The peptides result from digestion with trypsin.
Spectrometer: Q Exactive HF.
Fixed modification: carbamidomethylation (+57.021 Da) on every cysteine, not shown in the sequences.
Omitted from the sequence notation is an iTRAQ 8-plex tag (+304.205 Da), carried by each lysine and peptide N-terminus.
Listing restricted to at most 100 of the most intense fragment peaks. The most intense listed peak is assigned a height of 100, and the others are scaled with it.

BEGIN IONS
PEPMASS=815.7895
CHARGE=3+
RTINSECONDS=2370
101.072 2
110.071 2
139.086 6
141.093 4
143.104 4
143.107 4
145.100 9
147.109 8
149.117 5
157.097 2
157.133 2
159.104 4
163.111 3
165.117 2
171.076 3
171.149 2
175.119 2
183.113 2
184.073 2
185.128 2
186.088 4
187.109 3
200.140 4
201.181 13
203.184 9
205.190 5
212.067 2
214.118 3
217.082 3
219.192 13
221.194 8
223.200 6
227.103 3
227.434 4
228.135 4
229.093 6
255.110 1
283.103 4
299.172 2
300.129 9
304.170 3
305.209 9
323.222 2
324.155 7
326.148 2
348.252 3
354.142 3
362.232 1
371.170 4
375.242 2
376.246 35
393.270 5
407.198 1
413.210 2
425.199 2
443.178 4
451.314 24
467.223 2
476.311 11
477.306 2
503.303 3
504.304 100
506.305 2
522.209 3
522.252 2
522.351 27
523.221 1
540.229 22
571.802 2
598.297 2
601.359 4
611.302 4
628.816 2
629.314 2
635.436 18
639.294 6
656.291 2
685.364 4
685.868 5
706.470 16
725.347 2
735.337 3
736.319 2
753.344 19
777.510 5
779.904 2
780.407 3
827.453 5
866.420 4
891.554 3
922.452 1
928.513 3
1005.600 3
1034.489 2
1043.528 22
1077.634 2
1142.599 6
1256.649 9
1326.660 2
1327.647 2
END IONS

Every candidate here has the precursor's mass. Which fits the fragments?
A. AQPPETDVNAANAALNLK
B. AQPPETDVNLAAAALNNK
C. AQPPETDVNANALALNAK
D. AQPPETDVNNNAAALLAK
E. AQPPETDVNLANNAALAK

E = AQPPETDVNLANNAALAK. The number of matched b and y ions is 9 for A, 11 for B, 11 for C, 11 for D and 16 for E.

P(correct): 0.99
Explained peaks: b2 504.304; b1 376.246; y2 522.351; y1 451.314; int(PPETD) 540.229; b7 1043.528; y3 635.436; y4 706.470; a2 476.311; intact tag 305.209; b9 1256.649; int(ANN) 300.129; int(PPE) 324.155; int(NN) 229.093; int(PPETDV) 639.294; b8 1142.599; b5 827.453; y5 777.510; int(AN) 186.088; int(PETD) 443.178; int(NL-CO) 200.140; b3 601.359; int(NL) 228.135; y7²⁺ 503.303; int(PE) 227.103; y6 891.554; int(VN) 214.118; b6 928.513; int(TD) 217.082; a1 348.252; y7 1005.600; int(LA) 185.128; int(NLA) 299.172; imm(Q) 101.072; int(LA-CO) 157.133; int(NLAN) 413.210; int(PPET) 425.199